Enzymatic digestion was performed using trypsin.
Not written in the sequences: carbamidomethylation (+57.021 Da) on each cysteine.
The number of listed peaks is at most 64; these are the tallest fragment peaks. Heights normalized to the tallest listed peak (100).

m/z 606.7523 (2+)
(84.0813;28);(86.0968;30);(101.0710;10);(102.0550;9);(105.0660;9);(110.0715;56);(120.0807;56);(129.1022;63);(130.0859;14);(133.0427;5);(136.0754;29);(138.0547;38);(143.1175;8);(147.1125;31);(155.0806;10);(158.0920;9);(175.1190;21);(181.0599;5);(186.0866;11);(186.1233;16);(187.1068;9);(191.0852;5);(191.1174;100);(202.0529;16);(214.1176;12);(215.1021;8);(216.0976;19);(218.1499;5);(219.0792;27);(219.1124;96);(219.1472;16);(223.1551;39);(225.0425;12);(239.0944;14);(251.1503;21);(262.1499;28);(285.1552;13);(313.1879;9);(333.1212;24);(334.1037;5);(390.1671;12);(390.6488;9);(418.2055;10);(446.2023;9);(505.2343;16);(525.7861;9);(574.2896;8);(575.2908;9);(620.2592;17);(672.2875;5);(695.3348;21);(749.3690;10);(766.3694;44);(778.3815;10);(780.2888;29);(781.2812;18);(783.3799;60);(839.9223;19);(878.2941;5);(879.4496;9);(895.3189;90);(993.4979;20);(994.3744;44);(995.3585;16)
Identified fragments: none made
ID: unassigned